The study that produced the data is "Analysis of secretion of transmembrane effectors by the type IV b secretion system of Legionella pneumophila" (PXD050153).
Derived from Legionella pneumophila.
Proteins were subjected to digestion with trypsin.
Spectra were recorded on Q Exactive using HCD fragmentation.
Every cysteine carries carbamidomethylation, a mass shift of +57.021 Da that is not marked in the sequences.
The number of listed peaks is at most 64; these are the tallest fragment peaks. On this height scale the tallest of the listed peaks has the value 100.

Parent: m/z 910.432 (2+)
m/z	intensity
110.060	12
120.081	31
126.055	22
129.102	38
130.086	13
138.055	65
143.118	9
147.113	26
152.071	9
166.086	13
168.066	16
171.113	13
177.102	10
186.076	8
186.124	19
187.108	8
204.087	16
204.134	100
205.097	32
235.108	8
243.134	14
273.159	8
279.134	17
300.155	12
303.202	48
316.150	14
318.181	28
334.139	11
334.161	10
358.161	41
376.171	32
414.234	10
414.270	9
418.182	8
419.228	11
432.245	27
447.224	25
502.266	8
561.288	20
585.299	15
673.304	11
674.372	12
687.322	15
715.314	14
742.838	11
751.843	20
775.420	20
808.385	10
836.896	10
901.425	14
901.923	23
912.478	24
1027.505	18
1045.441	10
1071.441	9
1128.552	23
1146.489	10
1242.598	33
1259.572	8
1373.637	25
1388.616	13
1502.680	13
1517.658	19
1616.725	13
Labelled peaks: 147.113: y1 +K, 204.134: y2 +G, 303.202: y3 +V, 432.245: y4 +E, 561.288: y5 +E, 674.372: y6 +L, 775.420: y7 +T, 912.478: y8 +H, 1027.505: y9 +D, 1128.552: y10 +T, 1242.598: y11 +N, 1373.637: y12 +M, 687.322: y12++, 1502.680: y13 +E, 751.843: y13++, 808.385: y14++ +I, 836.896: y15++ +G, 205.097: b2 +FG, 318.181: b3 +I, 447.224: b4 +E, 1045.441: b9, 1146.489: b10 +T, 1259.572: b11 +L, 1388.616: b12 +E, 1517.658: b13 +E, 1616.725: b14 +V, 129.102: y1-H2O, 130.086: y1-NH3, 186.124: y2-H2O, 187.108: y2-NH3, 414.234: y4-H2O, 742.838: y13-H2O++, 177.102: a2, 419.228: a4, 901.425: prec-H2O++, 901.923: prec-NH3++, 143.118: GI-CO internal, 171.113: GI internal, 243.134: IE internal, 300.155: GIE internal, 358.161: EEV internal, 120.081: imm F
Ranking:
1. FGIEMNTDHTLEEVGK: 99%
Modifications: none
Matched intensity: 72%
Bonds covered: 15 of 15
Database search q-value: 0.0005
Observed mass: 1818.849 Da
Order taken from the database: none